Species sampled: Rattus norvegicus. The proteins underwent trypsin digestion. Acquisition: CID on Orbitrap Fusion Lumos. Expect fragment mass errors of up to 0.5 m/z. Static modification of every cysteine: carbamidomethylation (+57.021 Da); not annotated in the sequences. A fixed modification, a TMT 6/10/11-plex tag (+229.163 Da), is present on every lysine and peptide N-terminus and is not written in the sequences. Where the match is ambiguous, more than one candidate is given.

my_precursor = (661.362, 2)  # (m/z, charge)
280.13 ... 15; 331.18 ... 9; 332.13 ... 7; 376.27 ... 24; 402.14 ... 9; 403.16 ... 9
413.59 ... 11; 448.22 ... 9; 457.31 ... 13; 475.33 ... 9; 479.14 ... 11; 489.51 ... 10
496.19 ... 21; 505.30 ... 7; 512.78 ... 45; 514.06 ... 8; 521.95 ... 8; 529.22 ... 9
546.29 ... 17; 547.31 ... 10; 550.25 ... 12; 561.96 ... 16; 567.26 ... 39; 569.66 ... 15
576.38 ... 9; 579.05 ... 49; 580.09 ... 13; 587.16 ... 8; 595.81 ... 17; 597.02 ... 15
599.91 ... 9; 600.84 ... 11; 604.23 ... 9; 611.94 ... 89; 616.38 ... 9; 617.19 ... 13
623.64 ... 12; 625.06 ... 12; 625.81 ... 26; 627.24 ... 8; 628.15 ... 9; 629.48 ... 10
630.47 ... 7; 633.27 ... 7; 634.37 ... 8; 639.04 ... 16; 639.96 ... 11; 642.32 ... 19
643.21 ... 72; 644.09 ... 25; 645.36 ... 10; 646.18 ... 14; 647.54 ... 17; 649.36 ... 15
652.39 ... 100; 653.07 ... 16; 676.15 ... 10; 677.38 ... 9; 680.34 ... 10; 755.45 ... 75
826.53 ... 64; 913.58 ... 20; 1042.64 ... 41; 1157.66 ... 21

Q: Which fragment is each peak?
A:
* 280.13 = y2
* 496.19 = y4
* 567.26 = y5
* 680.34 = y6
* 529.22 = b3
* 642.32 = b4
* 755.45 = b5
* 826.53 = b6
* 913.58 = b7
* 1042.64 = b8
* 479.14 = y4-NH3
* 550.25 = y5-NH3
* 652.39 = precursor-H2O(2+)

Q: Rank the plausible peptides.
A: GLELIASENF, 99%

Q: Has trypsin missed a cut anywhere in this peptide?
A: No, none.

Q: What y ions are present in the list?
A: y2, y4, y5 and y6.

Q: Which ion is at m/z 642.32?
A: m/z 642.32 is due to b4, that is, the first 4 residues (GLEL), charge 1+.

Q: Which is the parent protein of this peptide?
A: Serine hydroxymethyltransferase (Shmt1, Q6TXG7), residues 244 to 253; the same sequence is also encoded elsewhere (other genes: 2).